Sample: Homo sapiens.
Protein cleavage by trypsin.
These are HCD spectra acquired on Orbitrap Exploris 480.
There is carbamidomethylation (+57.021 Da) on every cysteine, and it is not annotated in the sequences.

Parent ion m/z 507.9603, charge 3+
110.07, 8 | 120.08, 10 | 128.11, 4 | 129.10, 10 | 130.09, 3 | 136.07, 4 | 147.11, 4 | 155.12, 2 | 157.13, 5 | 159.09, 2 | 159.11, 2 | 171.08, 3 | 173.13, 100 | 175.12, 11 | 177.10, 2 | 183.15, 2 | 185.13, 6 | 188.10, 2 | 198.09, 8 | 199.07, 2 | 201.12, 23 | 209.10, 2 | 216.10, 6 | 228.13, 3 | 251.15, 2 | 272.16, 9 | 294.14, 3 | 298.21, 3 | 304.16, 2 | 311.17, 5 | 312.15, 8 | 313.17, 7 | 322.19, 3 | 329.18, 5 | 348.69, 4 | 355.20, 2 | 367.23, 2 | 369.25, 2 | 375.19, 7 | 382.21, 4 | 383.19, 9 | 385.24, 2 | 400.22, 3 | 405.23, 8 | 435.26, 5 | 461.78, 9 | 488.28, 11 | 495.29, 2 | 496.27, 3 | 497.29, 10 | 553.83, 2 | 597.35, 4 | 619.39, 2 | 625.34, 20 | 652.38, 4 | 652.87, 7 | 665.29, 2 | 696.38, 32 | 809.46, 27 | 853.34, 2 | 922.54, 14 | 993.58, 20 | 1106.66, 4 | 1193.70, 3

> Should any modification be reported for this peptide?
Negative.

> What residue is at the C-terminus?
R = arginine.

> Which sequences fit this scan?
TVQSIALLAHLAER
Chance of being right: 99%

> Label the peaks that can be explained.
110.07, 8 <Imm-H> | 120.08, 10 <unknown> | 128.11, 4 <unknown> | 129.10, 10 <unknown> | 130.09, 3 <unknown> | 136.07, 4 <unknown> | 147.11, 4 <unknown> | 155.12, 2 <unknown> | 157.13, 5 <IA-CO internal> | 159.09, 2 <unknown> | 159.11, 2 <unknown> | 171.08, 3 <unknown> | 173.13, 100 <a2> | 175.12, 11 <y1> | 177.10, 2 <unknown> | 183.15, 2 <unknown> | 185.13, 6 <IA internal> | 188.10, 2 <y3²⁺> | 198.09, 8 <QS-H2O internal> | 199.07, 2 <unknown> | 201.12, 23 <b2> | 209.10, 2 <AH internal> | 216.10, 6 <QS internal> | 228.13, 3 <VQ internal> | 251.15, 2 <HL internal> | 272.16, 9 <SIA internal> | 294.14, 3 <unknown> | 298.21, 3 <IAL internal> | 304.16, 2 <y2> | 311.17, 5 <b3-H2O> | 312.15, 8 <b3-NH3> | 313.17, 7 <y5²⁺> | 322.19, 3 <LAH internal> | 329.18, 5 <b3> | 348.69, 4 <y6²⁺> | 355.20, 2 <unknown> | 367.23, 2 <unknown> | 369.25, 2 <ALLA internal> | 375.19, 7 <y3> | 382.21, 4 <unknown> | 383.19, 9 <unknown> | 385.24, 2 <SIAL internal> | 400.22, 3 <QSIA internal> | 405.23, 8 <y7²⁺> | 435.26, 5 <unknown> | 461.78, 9 <y8²⁺> | 488.28, 11 <y4> | 495.29, 2 <unknown> | 496.27, 3 <unknown> | 497.29, 10 <y9²⁺> | 553.83, 2 <y10²⁺> | 597.35, 4 <y11²⁺> | 619.39, 2 <unknown> | 625.34, 20 <y5> | 652.38, 4 <y12-H2O²⁺> | 652.87, 7 <y12-NH3²⁺> | 665.29, 2 <unknown> | 696.38, 32 <y6> | 809.46, 27 <y7> | 853.34, 2 <unknown> | 922.54, 14 <y8> | 993.58, 20 <y9> | 1106.66, 4 <y10> | 1193.70, 3 <y11>

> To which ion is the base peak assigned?
The annotation at m/z 173.13 is a2, which stands for the first 2 residues (TV), charge 1+, minus CO.

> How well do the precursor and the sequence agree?
That is an error of -5.5 ppm, since the calculated m/z is 507.9631.

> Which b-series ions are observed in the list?
b2 and b3.